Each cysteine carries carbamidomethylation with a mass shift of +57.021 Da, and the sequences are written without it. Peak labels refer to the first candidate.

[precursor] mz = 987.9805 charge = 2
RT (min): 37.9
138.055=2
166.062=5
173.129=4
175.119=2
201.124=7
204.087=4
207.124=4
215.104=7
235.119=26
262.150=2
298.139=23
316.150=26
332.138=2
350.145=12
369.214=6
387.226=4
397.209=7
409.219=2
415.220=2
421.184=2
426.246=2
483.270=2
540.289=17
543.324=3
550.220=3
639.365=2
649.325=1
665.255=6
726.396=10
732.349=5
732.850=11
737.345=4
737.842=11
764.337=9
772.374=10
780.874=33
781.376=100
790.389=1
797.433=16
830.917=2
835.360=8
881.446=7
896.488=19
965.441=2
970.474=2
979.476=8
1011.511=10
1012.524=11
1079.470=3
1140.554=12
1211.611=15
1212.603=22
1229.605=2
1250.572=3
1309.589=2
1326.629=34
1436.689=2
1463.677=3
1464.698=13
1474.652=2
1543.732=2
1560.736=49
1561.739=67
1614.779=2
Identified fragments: int(TV-CO) 173.13, y1 175.12, int(TV) 201.12, int(PH-CO) 207.12, b2 215.10, int(PH) 235.12, b3-H2O 298.14, b3 316.15, int(PHD) 350.15, a4 387.23, b4-H2O 397.21, y4-NH3 409.22, b4 415.22, int(PHDA) 421.18, y4 426.25, y5 483.27, y6 540.29, y7 639.37, b6 649.33, int(PHDAED) 665.26, y8 726.40, y15++ 732.35, b15-H2O++ 737.84, y16-NH3++ 772.37, y16++ 780.87, y9 797.43, y10 896.49, precursor-NH3++ 979.48, y11 1011.51, b10 1079.47, y12 1140.55, y13 1211.61, y14-NH3 1309.59, y14 1326.63, y15 1463.68, b15-H2O 1474.65, y16-NH3 1543.73, y16 1560.74, y16 iso1 1561.74
Potential peptides:
1. VDTVPHDAEDVASVGGPGPR - firm
Molecular formula: C83H131N25O31
Explained intensity: 67%
Backbone bonds with an ion: 16 of 19
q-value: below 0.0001
Observed mass: 1973.946 Da

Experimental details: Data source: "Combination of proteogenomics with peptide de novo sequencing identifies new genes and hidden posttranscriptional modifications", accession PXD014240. In terms of species, the sample is from Sordaria macrospora. The peptides come from proteins digested with trypsin.